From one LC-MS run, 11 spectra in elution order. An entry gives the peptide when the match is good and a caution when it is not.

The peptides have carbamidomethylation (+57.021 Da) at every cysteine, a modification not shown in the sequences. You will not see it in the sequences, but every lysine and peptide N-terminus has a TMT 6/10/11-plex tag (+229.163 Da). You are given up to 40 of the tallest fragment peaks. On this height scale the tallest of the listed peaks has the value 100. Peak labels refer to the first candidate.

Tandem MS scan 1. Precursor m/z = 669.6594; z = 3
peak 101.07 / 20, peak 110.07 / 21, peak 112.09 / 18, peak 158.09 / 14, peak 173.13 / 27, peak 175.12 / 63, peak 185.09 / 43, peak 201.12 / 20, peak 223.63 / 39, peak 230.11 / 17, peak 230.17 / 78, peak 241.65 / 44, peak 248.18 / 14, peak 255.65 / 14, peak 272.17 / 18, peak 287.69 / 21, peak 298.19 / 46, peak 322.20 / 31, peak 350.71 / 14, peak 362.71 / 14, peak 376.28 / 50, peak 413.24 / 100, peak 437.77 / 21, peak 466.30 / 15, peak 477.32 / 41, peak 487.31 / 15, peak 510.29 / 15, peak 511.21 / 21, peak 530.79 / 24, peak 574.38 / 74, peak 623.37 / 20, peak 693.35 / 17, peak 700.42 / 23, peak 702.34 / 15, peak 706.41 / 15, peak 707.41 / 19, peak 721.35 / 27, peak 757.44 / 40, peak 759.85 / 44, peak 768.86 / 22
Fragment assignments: b3-H3PO4 = 413.24; intact tag = 230.17; y3 = 574.38; y1 = 376.28; y2 = 477.32; y6-H3PO4 = 757.44; y4-H3PO4++ = 322.20; b5 = 721.35; y5-H3PO4 = 700.42; y3++ = 287.69; b3 = 511.21; b5-H3PO4 = 623.37; imm(Q) = 101.07; a5 = 693.35; b4-H3PO4 = 510.29; y5-H3PO4++ = 350.71
ID: GGS(+79.97)PLTTTQGGS(+79.97)PTK
Chance of being right: 99%
Alternatives: none

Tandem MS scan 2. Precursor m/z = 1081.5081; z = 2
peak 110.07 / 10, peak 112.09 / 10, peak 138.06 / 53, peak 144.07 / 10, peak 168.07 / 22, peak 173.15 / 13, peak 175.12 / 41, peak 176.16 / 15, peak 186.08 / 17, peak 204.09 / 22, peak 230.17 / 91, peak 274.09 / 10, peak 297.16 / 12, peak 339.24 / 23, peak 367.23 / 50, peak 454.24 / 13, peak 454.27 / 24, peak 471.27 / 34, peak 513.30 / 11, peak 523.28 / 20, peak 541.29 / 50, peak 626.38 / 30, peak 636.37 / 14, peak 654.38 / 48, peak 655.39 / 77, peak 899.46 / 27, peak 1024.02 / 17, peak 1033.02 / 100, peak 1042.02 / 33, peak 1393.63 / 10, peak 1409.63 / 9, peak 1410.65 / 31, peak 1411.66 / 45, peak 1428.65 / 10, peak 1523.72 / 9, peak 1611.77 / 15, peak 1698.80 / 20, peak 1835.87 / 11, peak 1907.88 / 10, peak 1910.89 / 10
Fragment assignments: intact tag = 230.17; y6 = 655.39; b3 = 541.29; b1 = 367.23; b4 = 654.38; y13-H3PO4 iso1 = 1411.66; y1 = 175.12; y4 = 471.27; y13-H3PO4 = 1410.65; a4 = 626.38; y8 = 899.46; a1 = 339.24; b3-H2O = 523.28; b4-H2O = 636.37; y4-NH3 = 454.24; internal-PAQ = 297.16; a3 = 513.30; imm(R-NH3) = 112.09; imm(H) = 110.07; b11-H3PO4 = 1409.63
ID: HSSLPTES(+79.97)DEDIAPAQR
Chance of being right: 55%
Alternatives: HSSLPT(+79.97)ESDEDIAPAQR [40%]
Same sequence; the site is what is uncertain.

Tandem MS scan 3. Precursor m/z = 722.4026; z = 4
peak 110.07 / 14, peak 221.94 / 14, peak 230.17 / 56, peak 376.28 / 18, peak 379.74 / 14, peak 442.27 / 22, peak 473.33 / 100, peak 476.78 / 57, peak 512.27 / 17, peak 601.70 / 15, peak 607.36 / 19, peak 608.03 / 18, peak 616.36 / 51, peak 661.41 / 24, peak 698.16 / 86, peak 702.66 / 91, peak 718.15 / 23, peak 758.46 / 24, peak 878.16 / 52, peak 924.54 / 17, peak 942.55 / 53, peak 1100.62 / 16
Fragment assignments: y2 = 473.33; b7-H3PO4++ = 476.78; intact tag = 230.17; y7 = 942.55; y5 = 758.46; y4 = 661.41; p-NH3++++ = 718.15; b6++ = 442.27; y1 = 376.28; y7-H2O = 924.54; imm(H) = 110.07; y5++ = 379.74
ID: AQGQIRS(+79.97)PTKTHTPSPTSPK
Chance of being right: 80%
Alternatives: AQGQIRSPTKTHT(+79.97)PSPTSPK [5%]; something else [15%]
Same sequence; the site is what is uncertain.

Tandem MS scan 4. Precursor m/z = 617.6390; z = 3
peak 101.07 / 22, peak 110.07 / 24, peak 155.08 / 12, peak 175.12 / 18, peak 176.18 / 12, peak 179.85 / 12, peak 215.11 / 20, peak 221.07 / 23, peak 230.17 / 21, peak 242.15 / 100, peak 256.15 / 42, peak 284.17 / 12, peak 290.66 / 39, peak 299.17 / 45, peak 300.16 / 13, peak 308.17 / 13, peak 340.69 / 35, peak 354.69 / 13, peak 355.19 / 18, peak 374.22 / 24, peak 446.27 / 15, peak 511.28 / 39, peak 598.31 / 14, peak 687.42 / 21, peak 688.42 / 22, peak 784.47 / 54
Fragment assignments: internal-GAL = 242.15; y8 = 784.47; b3++ = 256.15; b4-H2O++ = 290.66; b3 = 511.28; imm(H) = 110.07; b2 = 374.22; imm(Q) = 101.07; intact tag = 230.17; y7 = 687.42; y2-NH3 = 215.11; y1 = 175.12; y4 = 446.27; b4 = 598.31; b5-H2O++ = 354.69; internal-PG = 155.08
ID: GSHSQSSS(+79.97)PGALTLGR
Chance of being right: 50%
Alternatives: GSHSQS(+79.97)SSPGALTLGR [15%]; GSHSQSS(+79.97)SPGALTLGR [15%]; GSHS(+79.97)QSSSPGALTLGR [10%]
Same sequence; the site is what is uncertain.

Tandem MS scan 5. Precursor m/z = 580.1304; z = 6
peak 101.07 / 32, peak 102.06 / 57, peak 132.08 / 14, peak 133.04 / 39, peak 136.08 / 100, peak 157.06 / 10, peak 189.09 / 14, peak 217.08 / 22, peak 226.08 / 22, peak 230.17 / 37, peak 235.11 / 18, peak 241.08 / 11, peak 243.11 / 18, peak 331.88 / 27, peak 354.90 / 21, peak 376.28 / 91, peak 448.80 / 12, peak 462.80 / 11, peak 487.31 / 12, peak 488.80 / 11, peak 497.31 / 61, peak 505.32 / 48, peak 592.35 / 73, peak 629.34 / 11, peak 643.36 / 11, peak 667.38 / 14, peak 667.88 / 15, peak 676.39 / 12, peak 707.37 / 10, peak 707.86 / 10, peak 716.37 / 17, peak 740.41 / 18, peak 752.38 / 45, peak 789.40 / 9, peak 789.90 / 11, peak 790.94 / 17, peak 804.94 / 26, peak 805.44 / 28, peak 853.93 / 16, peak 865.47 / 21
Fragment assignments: imm(Y) = 136.08; y1 = 376.28; y3 = 592.35; b7-H3PO4++ = 497.31; imm(E) = 102.06; y2 = 505.32; y4 = 752.38; imm(C(cam)) = 133.04; intact tag = 230.17; imm(Q) = 101.07; b13-H3PO4++ iso1 = 805.44; b13-H3PO4++ = 804.94; internal-SE = 217.08; y5 = 865.47; b12-H3PO4++ = 740.41; internal-YA = 235.11; internal-NQ = 243.11; b11-H2O++ = 716.37; b13++ = 853.93; internal-SE-CO = 189.09; y2-H2O = 487.31; b11-H3PO4++ = 676.39; b12++ iso1 = 789.90; b6++ = 462.80; b9-H2O++ = 629.34; b12++ = 789.40
ID: RRPVSVS(+79.97)PSSSQEISENQYAVICSEK
Chance of being right: 85%
Alternatives: something else [15%]

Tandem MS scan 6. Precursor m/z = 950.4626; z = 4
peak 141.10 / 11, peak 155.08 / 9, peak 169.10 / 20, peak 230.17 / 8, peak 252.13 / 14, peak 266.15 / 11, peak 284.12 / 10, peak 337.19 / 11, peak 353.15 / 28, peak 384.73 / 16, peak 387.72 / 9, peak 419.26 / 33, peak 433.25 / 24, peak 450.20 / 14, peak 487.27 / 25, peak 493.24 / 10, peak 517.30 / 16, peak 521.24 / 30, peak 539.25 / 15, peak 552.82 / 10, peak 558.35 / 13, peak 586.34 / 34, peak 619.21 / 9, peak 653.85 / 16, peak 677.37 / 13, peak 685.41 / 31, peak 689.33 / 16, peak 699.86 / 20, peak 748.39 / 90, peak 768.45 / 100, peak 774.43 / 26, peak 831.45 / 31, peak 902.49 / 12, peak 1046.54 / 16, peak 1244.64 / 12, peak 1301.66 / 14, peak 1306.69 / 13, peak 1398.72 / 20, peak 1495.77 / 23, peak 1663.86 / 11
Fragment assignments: b5-H3PO4 = 768.45; y17++ = 748.39; b3 = 586.34; y9 = 831.45; b4 = 685.41; y8 = 774.43; b2 = 487.27; y17 = 1495.77; y16 = 1398.72; y16++ = 699.86; internal-PA = 169.10; y12 = 1046.54; internal-PPAASD = 539.25; y15 = 1301.66; internal-PPG = 252.13; a3 = 558.35; y7 = 677.37; b11-H3PO4 = 1306.69; y10 = 902.49; y14 = 1244.64; internal-PA-CO = 141.10; internal-PPA = 266.15; internal-PPAA = 337.19; y19 = 1663.86; internal-PAD = 284.12; internal-PG = 155.08; y8++ = 387.72; internal-PADS(+79.97)PA = 619.21; intact tag = 230.17
ID: EQVVT(+79.97)PPAASDIPADS(+79.97)PAPAPPGPTGSAGPPGPPGPR
Chance of being right: 90%
Alternatives: none

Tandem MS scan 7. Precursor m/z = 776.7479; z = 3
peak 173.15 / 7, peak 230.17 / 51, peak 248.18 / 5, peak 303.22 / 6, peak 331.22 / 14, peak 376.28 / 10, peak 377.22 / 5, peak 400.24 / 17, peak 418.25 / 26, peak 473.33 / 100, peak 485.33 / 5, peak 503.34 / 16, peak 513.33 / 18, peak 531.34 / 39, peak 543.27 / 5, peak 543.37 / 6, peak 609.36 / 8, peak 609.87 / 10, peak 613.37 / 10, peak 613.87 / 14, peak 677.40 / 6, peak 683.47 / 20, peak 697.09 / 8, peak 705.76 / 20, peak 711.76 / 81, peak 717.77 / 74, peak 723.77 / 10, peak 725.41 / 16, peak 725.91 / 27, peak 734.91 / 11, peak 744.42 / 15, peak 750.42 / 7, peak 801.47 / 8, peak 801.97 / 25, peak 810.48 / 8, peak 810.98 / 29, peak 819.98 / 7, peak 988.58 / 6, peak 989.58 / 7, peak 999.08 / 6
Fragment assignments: y2 = 473.33; intact tag = 230.17; b3 = 531.34; b2 = 418.25; y4 = 683.47; b3-H2O = 513.33; b2-H2O = 400.24; a3 = 503.34; y9-H3PO4++ iso1 = 613.87; b1 = 331.22; y9-H3PO4++ = 613.37; y1 = 376.28; b10-H3PO4++ iso1 = 609.87; b10-H3PO4++ = 609.36; a1 = 303.22
ID: TSLPPIS(+79.97)PGRYS(+79.97)PIPK
Chance of being right: 95%
Alternatives: none

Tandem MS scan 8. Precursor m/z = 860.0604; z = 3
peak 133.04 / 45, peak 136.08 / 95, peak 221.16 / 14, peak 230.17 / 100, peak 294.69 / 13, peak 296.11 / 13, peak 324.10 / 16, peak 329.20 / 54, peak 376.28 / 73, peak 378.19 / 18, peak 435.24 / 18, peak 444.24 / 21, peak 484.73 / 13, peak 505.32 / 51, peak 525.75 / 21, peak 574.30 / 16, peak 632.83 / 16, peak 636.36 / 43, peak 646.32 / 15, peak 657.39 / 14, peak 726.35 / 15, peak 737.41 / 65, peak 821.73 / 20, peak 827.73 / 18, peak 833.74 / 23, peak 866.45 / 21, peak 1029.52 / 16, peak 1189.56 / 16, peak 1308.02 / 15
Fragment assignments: intact tag = 230.17; imm(Y) = 136.08; y1 = 376.28; y4 = 737.41; b4-H3PO4++ = 329.20; y2 = 505.32; imm(C(cam)) = 133.04; y3 = 636.36; b7-H2O++ = 525.75; y5 = 866.45; b4++ = 378.19; b6-H3PO4++ = 435.24; y6 = 1029.52; y7 = 1189.56; internal-YC = 324.10; b10-H3PO4++ = 646.32; b11-H3PO4++ = 726.35; b4-H3PO4 = 657.39; internal-YC-CO = 296.11; b3++ = 294.69
ID: TTRS(+79.97)PDTSAYCYETMEK
Chance of being right: 98%
Alternatives: none

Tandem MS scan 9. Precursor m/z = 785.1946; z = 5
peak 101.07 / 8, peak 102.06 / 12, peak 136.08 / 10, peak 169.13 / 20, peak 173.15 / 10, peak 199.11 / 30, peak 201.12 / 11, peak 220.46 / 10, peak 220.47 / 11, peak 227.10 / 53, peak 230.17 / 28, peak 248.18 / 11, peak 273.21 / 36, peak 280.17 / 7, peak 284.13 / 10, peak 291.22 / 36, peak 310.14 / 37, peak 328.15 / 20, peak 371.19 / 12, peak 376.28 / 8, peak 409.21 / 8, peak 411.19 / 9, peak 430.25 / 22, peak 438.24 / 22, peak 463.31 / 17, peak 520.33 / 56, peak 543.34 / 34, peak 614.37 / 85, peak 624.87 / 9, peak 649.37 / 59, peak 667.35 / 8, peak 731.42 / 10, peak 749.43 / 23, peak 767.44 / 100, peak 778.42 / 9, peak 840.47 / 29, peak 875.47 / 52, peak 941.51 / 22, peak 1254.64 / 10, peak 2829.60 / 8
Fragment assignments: b4 = 614.37; y4 = 649.37; y3 = 520.33; internal-PE = 227.10; y6 = 875.47; internal-PET-H2O = 310.14; a1 = 273.21; b3 = 543.34; internal-TP = 199.11; b6 = 840.47; intact tag = 230.17; y6++ = 438.24; b2 = 430.25; b7 = 941.51; internal-PET = 328.15; y2 = 463.31; imm(E) = 102.06; internal-TV = 201.12; b10-H3PO4 = 1254.64; y5 = 778.42; y1 = 376.28; imm(Q) = 101.07
ID: AELAPETTET(+79.97)PVETPETVQATDLSLNPEEGSK
Chance of being right: 40%
Alternatives: AELAPETT(+79.97)ETPVETPETVQATDLSLNPEEGSK [25%]; AELAPETTETPVET(+79.97)PETVQATDLSLNPEEGSK [15%]; AELAPETTETPVETPETVQATDLS(+79.97)LNPEEGSK [5%]; something else [15%]
Same sequence; the site is what is uncertain.

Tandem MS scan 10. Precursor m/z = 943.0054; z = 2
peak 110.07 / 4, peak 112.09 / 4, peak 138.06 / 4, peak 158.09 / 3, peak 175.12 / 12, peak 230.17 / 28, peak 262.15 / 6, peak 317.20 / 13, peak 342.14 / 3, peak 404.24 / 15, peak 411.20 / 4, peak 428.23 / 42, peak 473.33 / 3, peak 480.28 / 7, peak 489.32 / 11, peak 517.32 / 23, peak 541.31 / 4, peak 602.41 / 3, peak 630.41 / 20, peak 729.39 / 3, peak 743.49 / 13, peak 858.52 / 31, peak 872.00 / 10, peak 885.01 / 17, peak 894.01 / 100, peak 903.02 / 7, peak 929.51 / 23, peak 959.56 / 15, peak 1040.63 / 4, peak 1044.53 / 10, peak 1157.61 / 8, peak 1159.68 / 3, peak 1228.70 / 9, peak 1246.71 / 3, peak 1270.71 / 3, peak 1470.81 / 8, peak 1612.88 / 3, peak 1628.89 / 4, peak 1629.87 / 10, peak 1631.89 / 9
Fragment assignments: p-H3PO4++ = 894.01; y4-H3PO4 = 428.23; b6 = 858.52; intact tag = 230.17; y9-H3PO4 = 929.51; b3 = 517.32; b4 = 630.41; b7 = 959.56; b2 = 404.24; b1 = 317.20; b5 = 743.49; y1 = 175.12; a3 = 489.32; y10-H3PO4 = 1044.53; b10-H2O = 1228.70; y14-H3PO4 = 1470.81; y11-H3PO4 = 1157.61; y2 = 262.15; b8-H2O = 1040.63; imm(R-NH3) = 112.09; y5-H3PO4 = 541.31; y12-H3PO4 = 1270.71; y7-H3PO4 = 729.39; y1-NH3 = 158.09; b10 = 1246.71; b14-H3PO4 = 1612.88; a4 = 602.41; b9 = 1159.68
ID: SSLLLDTVTSIPS(+79.97)SR
Chance of being right: 90%
Alternatives: SSLLLDTVTSIPSS(+79.97)R [5%]
Same sequence; the site is what is uncertain.

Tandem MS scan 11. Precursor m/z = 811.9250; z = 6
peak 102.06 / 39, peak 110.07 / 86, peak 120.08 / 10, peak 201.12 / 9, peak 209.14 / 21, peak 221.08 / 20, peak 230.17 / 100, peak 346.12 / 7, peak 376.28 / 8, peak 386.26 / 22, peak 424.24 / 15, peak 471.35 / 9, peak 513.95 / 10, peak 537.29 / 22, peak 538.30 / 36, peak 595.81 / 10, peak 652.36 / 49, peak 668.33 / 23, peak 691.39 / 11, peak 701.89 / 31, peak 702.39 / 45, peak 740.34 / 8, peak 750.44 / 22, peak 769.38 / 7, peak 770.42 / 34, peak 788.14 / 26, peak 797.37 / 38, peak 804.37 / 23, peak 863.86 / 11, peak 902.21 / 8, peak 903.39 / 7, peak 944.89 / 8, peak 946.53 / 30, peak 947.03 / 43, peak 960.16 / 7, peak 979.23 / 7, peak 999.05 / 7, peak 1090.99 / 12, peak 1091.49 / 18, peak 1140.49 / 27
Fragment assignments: intact tag = 230.17; imm(H) = 110.07; y9++ = 652.36; y10++ iso1 = 702.39; y15++ iso1 = 947.03; imm(E) = 102.06; b5 = 797.37; y7++ = 538.30; y11++ = 770.42; y10++ = 701.89; y15++ = 946.53; y17+++ = 788.14; b12-H3PO4++ = 804.37; b4 = 668.33; y16+++ = 750.44; b3 = 537.29; b17-H3PO4++ iso1 = 1091.49; y5++ = 424.24; b17-H3PO4++ = 1090.99; y4 = 691.39; y8++ = 595.81; y11+++ = 513.95; internal-LK = 471.35; b11-H3PO4++ = 740.34; y1 = 376.28; y21+++ = 944.89; internal-TED = 346.12; a5 = 769.38
ID: GSYMEVEDNRS(+79.97)QVETEDLILKPGVVHVIDIDRGEEK
Chance of being right: 95%
Alternatives: none

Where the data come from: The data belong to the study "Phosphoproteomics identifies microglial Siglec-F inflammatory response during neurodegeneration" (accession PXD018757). The sample originates from Mus musculus. Urea lysis, trypsin digestion, TMT 6/10-plex labelling, pTyr IP plus IMAC, pSer/pThr motif IP, high-pH fractionation, Fe-NTA; nanoLC-MS/MS on Q Exactive Plus/HF-X Orbitrap, HCD. Sample details: method: TMT labelled, phosphopeptide enrichment, LC-MS/MS. Digested with trypsin. Fragmentation technique: HCD.